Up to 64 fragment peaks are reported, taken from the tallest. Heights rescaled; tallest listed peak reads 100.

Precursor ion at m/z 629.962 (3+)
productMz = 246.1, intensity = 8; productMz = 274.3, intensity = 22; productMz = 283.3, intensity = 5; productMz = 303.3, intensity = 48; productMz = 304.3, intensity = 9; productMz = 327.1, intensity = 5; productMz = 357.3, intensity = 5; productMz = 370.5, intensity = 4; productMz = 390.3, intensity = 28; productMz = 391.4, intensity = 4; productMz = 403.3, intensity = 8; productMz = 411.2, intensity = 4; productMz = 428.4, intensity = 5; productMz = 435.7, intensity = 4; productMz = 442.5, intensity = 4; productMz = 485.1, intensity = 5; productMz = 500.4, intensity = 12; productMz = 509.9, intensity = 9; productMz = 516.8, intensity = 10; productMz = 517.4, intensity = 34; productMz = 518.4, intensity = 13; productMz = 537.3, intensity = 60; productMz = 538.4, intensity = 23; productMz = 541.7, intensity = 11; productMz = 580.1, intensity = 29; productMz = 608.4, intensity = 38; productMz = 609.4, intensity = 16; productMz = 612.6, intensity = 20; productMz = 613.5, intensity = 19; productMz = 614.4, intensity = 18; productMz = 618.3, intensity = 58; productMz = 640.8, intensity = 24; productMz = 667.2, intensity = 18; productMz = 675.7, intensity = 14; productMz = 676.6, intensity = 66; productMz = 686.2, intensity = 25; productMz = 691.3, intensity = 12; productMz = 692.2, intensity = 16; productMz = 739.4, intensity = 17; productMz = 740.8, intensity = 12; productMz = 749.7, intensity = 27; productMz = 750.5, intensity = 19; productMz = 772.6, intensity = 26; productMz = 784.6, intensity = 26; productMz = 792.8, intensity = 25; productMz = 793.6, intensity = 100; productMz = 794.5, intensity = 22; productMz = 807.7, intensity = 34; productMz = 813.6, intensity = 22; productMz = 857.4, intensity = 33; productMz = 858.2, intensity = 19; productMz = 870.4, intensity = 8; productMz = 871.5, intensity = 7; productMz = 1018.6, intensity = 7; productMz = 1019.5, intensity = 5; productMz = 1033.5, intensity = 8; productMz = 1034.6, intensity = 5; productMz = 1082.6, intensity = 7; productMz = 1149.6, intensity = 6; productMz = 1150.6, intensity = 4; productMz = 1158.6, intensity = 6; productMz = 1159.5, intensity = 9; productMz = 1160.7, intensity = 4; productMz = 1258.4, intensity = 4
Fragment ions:
246.1: y(2) +AR
303.3: y(3) +G
390.3: y(4) +S
537.3: y(5) +F
608.4: y(6) +A
739.4: y(7) +M
370.5: y(7)++
870.4: y(8) +M
435.7: y(8)++
1033.5: y(9) +Y
517.4: y(9)++
772.6: y(14)++
442.5: b(4)
428.4: b(8)++
1018.6: b(9) +Y
509.9: b(9)++
1149.6: b(10) +M
640.8: b(11)++ +M
676.6: b(12)++ +A
749.7: b(13)++ +F
793.6: b(14)++ +S
857.4: b(16)++ +GA
327.1: b(3)-H2O
784.6: b(14)-H2O++
667.2: y(12)++ or b(12)-H2O++
391.4: y(4) 13C
609.4: y(6) 13C
1019.5: b(9) 13C
1034.6: y(9) 13C
1150.6: b(10) 13C
Call: ETNPLNSVYMMAFSGAR (prob. 99%)
PTMs: none
Calculated mass: 1886.8655 Da
Backbone bonds with an ion: 11 of 16
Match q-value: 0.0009
Source protein: DNA-directed RNA polymerase subunit beta' (rpoC2, B1XHW1)
Protein positions: 121-137

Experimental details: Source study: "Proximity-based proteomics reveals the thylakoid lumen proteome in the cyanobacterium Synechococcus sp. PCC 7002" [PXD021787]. The study's record names Synechococcus sp. and Picosynechococcus sp. PCC 7002. Recorded for this sample: strain: PCC 7002; material: cells; medium: A+ medium, 37 °C, continuous light; treatment: biotin-phenol 2.5 mM 30 min then H2O2 10 mM 1 min (APEX2 labelling); extract: streptavidin enrichment of biotinylated proteins, on-bead trypsin digest. Peptides were generated by digestion with trypsin. Instrument: Q Exactive HF-X. Fragment tolerance: 0.5 m/z.